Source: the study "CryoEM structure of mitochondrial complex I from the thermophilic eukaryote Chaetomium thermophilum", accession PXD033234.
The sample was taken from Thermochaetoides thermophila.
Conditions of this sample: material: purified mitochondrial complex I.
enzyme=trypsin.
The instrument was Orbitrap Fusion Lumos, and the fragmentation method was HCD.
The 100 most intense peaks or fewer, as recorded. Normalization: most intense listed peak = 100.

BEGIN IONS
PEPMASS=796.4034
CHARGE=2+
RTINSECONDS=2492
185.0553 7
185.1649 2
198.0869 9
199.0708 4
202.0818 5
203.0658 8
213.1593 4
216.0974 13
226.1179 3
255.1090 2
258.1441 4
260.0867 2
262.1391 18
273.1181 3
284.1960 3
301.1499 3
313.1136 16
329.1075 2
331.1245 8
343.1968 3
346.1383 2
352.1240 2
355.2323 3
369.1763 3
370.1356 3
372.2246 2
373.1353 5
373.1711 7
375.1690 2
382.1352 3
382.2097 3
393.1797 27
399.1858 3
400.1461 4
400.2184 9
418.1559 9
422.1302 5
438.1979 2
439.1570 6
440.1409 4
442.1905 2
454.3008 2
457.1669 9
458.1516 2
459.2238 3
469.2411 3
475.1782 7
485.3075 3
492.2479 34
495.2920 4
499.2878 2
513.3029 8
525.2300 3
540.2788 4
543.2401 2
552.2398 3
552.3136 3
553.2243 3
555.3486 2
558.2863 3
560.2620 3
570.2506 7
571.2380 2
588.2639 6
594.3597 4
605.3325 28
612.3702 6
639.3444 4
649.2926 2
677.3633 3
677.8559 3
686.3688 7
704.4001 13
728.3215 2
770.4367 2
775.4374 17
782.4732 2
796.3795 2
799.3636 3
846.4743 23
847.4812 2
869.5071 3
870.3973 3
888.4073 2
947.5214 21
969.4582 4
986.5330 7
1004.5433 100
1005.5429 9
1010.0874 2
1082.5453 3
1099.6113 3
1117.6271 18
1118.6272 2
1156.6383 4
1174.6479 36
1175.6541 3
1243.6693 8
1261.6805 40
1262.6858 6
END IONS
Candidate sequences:
#1 DSQSGLGTAAVIVMDK (0.99)
PTMs: none | Molecular formula: C66H114N18O25S | Mass error: -0.0 ppm | Backbone bonds with an ion: 13 of 15 | Species: Chaetomium thermophilum | Measured neutral mass: 1590.792 Da | Stretches of unproven order: D1-S2, D15-K16
Annotated peaks:
1004.5433: y10
1261.6805: y13
1174.6479: y12
492.2479: y4
605.3325: y5
393.1797: y3
846.4743: y8
947.5214: y9
262.1391: y2
1117.6271: y11
775.4374: y7
313.1136: b3-H2O
704.4001: y6
216.0974: int SQ
457.1669: b5-H2O
418.1559: b4
1005.5429: y10 iso1
198.0869: int SQ-H2O
331.1245: b3
1243.6693: y13-H2O
203.0658: b2
686.3688: y14-H2O++
986.5330: y10-H2O
475.1782: b5
570.2506: b6-H2O
185.0553: b2-H2O
1262.6858: y13 iso1
588.2639: b6
969.4582: b11-H2O
400.1461: b4-H2O
213.1593: int VI
1156.6383: y12-H2O
258.1441: int SGL
301.1499: int GTAA
343.1968: int LGTA
273.1181: int QSG
1082.5453: b12-H2O
870.3973: b10-H2O
355.2323: int AAVI
1175.6541: y12 iso1
459.2238: int IVMD
799.3636: b9-H2O
284.1960: int AVI
1099.6113: y11-H2O
888.4073: b10
1118.6272: y11 iso1
728.3215: b8-H2O
185.1649: int VI-CO
255.1090: int QSG-H2O
458.1516: b5-NH3
571.2380: b6-NH3
375.1690: y3-H2O
847.4812: y8 iso1